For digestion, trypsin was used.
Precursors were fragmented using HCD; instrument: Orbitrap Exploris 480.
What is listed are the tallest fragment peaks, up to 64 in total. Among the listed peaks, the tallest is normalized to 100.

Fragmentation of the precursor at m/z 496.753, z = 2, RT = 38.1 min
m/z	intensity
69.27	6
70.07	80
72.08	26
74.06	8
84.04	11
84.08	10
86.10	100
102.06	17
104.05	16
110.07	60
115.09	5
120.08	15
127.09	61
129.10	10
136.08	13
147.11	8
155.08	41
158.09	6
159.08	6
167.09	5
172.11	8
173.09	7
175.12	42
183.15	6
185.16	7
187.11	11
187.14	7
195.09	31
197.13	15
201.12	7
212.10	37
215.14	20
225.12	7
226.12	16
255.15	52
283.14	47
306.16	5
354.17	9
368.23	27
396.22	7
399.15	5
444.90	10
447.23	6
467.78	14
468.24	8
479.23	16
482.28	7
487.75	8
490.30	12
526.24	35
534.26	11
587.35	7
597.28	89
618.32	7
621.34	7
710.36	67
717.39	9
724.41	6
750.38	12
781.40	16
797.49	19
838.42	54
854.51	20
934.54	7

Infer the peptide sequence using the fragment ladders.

Precursor m/z 496.753 at 2+ works out to 991.491 Da neutral mass.

y ladder from the C-terminus, baseline water + proton = 19.018:
y1 175.12: +156.10 = R
y2 306.16: +131.04 = M
y4 526.24: +220.08 = possibly G + Y
y5 597.28: +71.04 = A
y6 710.36: +113.08 = L/I
y7 781.40: +71.04 = A
y8 838.42: +57.02 = G
How far from the last y ion to MH+? 154.08 = possibly G + P

b series, N-terminal residue first, counted from a proton (1.007):
b2 155.08: +154.07 = possibly G + P
b3 212.10: +57.02 = G
b4 283.14: +71.04 = A
b5 396.22: +113.08 = L/I

So far the sequence reads <154.07>GALA<220.08>MR, with masses in place of the unread parts. Any L could be I.

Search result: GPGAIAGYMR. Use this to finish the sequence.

154.07 Da is GP, whose residues add up to 154.074.
220.08 Da is GY, whose residues add up to 220.085.
Calculated mass 991.491 Da; observed 991.491 Da.

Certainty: almost certain
Peak labels: 70.07 [imm P]; 86.10 [imm L/I]; 104.05 [imm M]; 127.09 [a2]; 136.08 [imm Y]; 155.08 [b2]; 158.09 [y1-NH3]; 175.12 [y1]; 212.10 [b3]; 226.12 [internal-PGA]; 255.15 [a4]; 283.14 [b4]; 306.16 [y2]; 368.23 [a5]; 396.22 [b5]; 468.24 [y9++]; 487.75 [p-H2O++]; 526.24 [y4]; 597.28 [y5]; 710.36 [y6]; 781.40 [y7]; 838.42 [y8]